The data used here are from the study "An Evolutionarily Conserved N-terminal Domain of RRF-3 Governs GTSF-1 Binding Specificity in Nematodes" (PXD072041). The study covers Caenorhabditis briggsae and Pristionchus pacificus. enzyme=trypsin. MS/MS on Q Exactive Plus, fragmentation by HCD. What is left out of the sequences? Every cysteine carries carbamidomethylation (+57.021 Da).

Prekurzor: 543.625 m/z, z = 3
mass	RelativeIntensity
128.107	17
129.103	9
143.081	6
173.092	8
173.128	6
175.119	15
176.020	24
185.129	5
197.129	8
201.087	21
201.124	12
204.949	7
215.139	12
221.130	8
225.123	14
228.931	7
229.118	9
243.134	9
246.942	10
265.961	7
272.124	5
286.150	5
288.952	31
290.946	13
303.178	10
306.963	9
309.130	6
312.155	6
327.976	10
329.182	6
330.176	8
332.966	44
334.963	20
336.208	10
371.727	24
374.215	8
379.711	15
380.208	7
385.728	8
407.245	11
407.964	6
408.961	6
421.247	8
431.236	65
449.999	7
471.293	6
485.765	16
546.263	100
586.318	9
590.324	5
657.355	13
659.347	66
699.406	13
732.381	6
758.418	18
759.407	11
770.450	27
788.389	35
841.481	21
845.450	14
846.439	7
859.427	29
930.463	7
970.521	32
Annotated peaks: y1 = 175.119, y2 = 303.178, y3 = 374.215, y4 = 431.236, y5 = 546.263, y6 = 659.347, y6^2 = 330.176, y7 = 788.389, y8 = 859.427, y9 = 930.463, b2^2 = 129.103, b4 = 471.293, b5 = 586.318, b6 = 699.406, b7^2 = 385.728, b8 = 841.481, b8^2 = 421.247, b9 = 970.521, b9^2 = 485.765, y2-NH3 = 286.150, internal AA = 143.081, internal AE-CO = 173.092, internal LA = 185.129, internal AE = 201.087, internal DL-CO = 201.124, internal EL-CO = 215.139, internal EL-H2O = 225.123, internal DL = 229.118, internal EL = 243.134, internal AAE = 272.124
Possible peptides: {"KKVDDLAAELDGAQR": "confident, 99%"}
Modifications: none | Share of listed intensity explained: 57% | Bond coverage: 12 of 14 | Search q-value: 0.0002 | Protein: Unc-54 (WBGene00117763, A0A2A6B7G8) | Residues: 1477-1491 | Observed mass: 1627.853 Da | Stretches of unproven order: V3-D4